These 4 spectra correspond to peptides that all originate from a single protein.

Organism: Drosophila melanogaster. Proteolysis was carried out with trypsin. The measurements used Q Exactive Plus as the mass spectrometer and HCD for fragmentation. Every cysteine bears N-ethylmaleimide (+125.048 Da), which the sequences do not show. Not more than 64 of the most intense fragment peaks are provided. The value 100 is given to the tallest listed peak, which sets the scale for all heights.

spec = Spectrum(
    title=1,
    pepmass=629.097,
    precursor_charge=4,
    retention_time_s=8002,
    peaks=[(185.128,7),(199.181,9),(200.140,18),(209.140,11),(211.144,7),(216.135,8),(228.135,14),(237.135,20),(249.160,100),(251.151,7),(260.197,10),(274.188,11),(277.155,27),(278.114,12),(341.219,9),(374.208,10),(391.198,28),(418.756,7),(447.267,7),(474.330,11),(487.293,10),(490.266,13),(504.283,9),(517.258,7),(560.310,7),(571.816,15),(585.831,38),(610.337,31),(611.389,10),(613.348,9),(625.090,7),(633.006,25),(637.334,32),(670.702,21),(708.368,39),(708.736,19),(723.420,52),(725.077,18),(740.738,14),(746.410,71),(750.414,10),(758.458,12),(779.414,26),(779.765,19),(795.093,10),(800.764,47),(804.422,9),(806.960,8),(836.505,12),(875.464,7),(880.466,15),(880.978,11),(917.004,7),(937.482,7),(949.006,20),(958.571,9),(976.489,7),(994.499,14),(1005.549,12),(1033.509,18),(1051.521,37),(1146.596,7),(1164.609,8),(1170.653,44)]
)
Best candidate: LYNLLHM[Oxidation]LNSKPDSLFHTLLK
Assignment confidence: 99%
Peak identities:
249.160 → a(2)
746.410 → y(19)+++
800.764 → y(20)+++
1170.653 → y(10)
585.831 → y(10)++
391.198 → b(3)
277.155 → b(2)
633.006 → y(16)+++
670.702 → y(17)+++
949.006 → y(16)++
200.140 → int(NL-CO)
228.135 → int(NL)
1005.549 → y(17)++
758.458 → y(6)
278.114 → int(YN)
474.330 → y(4)
611.389 → y(5)
750.414 → y(13)++
260.197 → y(2)
341.219 → int(NLL)
504.283 → b(4)
958.571 → y(8)
216.135 → int(SK)
806.960 → y(14)++
917.004 → y(16)-CH4SO++
251.151 → int(LH)

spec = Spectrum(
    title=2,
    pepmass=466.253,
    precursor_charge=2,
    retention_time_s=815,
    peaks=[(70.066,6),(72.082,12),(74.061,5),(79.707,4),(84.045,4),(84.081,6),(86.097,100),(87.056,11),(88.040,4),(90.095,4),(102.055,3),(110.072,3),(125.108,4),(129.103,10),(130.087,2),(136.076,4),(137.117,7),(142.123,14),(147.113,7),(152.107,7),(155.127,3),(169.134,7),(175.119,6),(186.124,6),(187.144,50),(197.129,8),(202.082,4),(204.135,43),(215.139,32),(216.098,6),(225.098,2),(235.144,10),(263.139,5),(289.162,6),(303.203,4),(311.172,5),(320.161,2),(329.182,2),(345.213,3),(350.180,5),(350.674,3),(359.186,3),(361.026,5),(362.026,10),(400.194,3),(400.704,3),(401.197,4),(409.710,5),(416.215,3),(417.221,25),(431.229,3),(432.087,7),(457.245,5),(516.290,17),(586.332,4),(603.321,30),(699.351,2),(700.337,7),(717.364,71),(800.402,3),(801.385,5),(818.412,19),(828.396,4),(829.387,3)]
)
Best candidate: LTNSVQNR
Assignment confidence: 99%
Peak identities:
86.097 → imm. L/I
717.364 → y(6)
187.144 → a(2)
215.139 → b(2)
603.321 → y(5)
417.221 → y(3)
818.412 → y(7)
516.290 → y(4)
72.082 → imm. V
87.056 → imm. N
197.129 → b(2)-H2O
700.337 → y(6)-NH3
216.098 → int(TN)
289.162 → y(2)
175.119 → y(1)
801.385 → y(7)-NH3
74.061 → imm. T
457.245 → parent-H2O++
311.172 → b(3)-H2O
409.710 → y(7)++
350.180 → y(6)-H2O++
202.082 → int(NS)
401.197 → y(7)-NH3++
84.045 → imm. Q-NH3
800.402 → y(7)-H2O
359.186 → y(6)++
400.704 → y(7)-H2O++
350.674 → y(6)-NH3++
416.215 → b(4)
400.194 → y(3)-NH3
329.182 → b(3)
699.351 → y(6)-H2O

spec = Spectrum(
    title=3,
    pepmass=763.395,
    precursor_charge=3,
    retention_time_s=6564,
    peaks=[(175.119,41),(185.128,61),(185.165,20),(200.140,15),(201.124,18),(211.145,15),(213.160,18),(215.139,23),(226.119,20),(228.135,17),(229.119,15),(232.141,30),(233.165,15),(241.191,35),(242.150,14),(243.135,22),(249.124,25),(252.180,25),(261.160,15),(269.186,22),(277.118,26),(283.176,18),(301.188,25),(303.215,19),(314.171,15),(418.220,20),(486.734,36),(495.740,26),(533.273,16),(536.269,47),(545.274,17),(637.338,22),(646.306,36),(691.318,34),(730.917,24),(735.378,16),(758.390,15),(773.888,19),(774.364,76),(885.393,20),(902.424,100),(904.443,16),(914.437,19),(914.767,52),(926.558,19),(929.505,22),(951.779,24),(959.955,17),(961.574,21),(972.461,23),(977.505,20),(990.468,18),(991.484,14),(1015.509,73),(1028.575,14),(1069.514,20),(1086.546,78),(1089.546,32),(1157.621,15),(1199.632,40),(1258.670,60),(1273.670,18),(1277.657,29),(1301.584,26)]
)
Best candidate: SPGKYPMAASVIALQQNNWGR
Assignment confidence: 99%
Peak identities:
902.424 → y(7)
1086.546 → y(9)
774.364 → y(6)
1015.509 → y(8)
185.128 → int(IA)
536.269 → b(11)-H2O++
175.119 → y(1)
1199.632 → y(10)
646.306 → y(5)
486.734 → b(10)-H2O++
1089.546 → b(11)
232.141 → y(2)
495.740 → b(10)++
972.461 → b(10)-H2O
637.338 → b(13)++
885.393 → y(7)-NH3
1069.514 → y(9)-NH3
185.165 → int(VI-CO)
418.220 → y(3)
990.468 → b(10)
213.160 → int(VI)
1273.670 → b(13)
283.176 → int(PGK)
545.274 → b(11)++
533.273 → b(5)
242.150 → int(LQ)

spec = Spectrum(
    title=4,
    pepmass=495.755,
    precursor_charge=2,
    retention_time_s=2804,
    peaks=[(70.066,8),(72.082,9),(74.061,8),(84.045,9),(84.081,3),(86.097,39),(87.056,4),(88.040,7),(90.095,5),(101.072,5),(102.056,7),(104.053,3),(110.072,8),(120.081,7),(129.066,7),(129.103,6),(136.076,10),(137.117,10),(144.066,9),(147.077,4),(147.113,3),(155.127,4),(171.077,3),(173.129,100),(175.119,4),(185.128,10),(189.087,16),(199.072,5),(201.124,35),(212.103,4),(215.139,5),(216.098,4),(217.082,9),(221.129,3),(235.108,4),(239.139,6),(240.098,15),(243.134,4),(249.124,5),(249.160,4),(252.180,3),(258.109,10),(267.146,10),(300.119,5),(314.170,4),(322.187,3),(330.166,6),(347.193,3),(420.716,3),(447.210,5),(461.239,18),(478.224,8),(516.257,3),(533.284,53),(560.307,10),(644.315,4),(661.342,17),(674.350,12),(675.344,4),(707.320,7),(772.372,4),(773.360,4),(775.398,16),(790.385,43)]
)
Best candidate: SIEQPNFR
Assignment confidence: 99%
Peak identities:
173.129 → a(2)
533.284 → y(4)
790.385 → y(6)
86.097 → imm. L/I
201.124 → b(2)
661.342 → y(5)
240.098 → int(EQ-H2O)
267.146 → y(4)++
258.109 → int(EQ)
84.045 → imm. E-H2O
70.066 → imm. P
102.056 → imm. E
120.081 → imm. F
330.166 → b(3)
101.072 → imm. Q
215.139 → int(IE-CO)
772.372 → y(6)-H2O
212.103 → int(PN)
773.360 → y(6)-NH3
644.315 → y(5)-NH3
175.119 → y(1)
87.056 → imm. N
243.134 → int(IE)
516.257 → y(4)-NH3
322.187 → y(2)

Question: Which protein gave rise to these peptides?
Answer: SD01637p (Paip1, Q7K581).

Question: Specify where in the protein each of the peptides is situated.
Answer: LTNSVQNR (150-157), SIEQPNFR (319-326), LYNLLHMLNSKPDSLFHTLLK (332-352), SPGKYPMAASVIALQQNNWGR (455-475).

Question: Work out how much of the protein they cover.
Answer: 58 of the 559 residues, or 10%.